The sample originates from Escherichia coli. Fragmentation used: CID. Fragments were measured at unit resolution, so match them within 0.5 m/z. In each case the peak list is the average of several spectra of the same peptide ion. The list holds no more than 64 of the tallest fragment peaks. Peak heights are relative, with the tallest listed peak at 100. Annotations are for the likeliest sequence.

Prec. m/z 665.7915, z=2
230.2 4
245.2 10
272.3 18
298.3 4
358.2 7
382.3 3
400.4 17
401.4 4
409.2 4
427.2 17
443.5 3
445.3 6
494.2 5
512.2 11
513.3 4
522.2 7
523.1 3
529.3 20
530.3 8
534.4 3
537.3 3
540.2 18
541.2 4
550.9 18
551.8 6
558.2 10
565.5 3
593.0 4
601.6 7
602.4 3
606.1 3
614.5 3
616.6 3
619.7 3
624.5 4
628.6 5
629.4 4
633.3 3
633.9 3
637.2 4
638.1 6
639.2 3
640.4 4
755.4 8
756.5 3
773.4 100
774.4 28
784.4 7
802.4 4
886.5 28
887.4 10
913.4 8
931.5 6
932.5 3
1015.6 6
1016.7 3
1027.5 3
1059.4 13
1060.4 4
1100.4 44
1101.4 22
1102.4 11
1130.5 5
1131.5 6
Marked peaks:
272.3 → y2 +PR
400.4 → y3 +Q
529.3 → y4 +E
773.4 → y6 +DE
886.5 → y7 +I
1015.6 → y8 +E
1130.5 → y9 +D
445.3 → b4
558.2 → b5 +I
802.4 → b7 +DE
931.5 → b8 +E
1059.4 → b9 +Q
382.3 → y3-H2O
512.2 → y4-NH3
640.4 → y5-H2O
755.4 → y6-H2O
298.3 → b3-H2O
427.2 → b4-H2O
540.2 → b5-H2O
784.4 → b7-H2O
913.4 → b8-H2O
401.4 → y3 M+1
513.3 → y4-NH3 M+1
541.2 → b5-H2O M+1
774.4 → y6 M+1
887.4 → y7 M+1
932.5 → b8 M+1
1016.7 → y8 M+1
1060.4 → b9 M+1
What it could be:
1. EADEIDEEQPR (0.99)
Mods: none
Elemental formula: C53H83N15O25
Theoretical neutral mass: 1329.5685 Da
Source protein: Glutathione-regulated potassium-efflux system protein KefC (kefC, P03819)
Position in protein: 391-401
Taxon: Escherichia coli
Order not fixed by the main ion series: E1-A2, D6-E7, P10-R11